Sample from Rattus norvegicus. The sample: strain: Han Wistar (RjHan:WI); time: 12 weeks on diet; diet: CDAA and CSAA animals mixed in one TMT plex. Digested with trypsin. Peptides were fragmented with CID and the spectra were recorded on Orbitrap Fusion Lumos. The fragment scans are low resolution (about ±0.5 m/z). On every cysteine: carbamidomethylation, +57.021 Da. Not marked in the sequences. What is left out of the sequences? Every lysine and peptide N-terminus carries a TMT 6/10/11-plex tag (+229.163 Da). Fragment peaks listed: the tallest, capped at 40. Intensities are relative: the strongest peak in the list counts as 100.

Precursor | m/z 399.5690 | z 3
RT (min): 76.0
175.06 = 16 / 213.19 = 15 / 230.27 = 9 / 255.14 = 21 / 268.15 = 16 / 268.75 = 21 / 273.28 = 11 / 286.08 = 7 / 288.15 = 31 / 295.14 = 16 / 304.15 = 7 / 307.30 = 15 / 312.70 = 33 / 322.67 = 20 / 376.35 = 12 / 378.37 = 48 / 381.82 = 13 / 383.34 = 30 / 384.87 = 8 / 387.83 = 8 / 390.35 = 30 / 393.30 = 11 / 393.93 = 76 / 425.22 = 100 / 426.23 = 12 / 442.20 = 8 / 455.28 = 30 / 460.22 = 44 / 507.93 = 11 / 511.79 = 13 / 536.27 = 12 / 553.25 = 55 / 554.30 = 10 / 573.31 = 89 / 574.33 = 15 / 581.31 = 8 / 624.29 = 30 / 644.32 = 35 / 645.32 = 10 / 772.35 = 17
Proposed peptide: ETLAQHIR, confident
Mods: only the fixed ones; Error: -2.0 ppm; Matched intensity: 61%
Peak identities: 175.06 [y_1], 288.15 [y_2], 425.22 [y_3], 213.19 [y_3^2], 553.25 [y_4], 624.29 [y_5], 312.70 [y_5^2], 460.22 [b_2], 573.31 [b_3], 644.32 [b_4], 322.67 [b_4^2], 772.35 [b_5], 455.28 [b_6^2], 511.79 [b_7^2], 536.27 [y_4-NH3], 442.20 [b_2-H2O], 426.23 [y_3 isotope], 554.30 [y_4 isotope], 574.33 [b_3 isotope], 645.32 [b_4 isotope]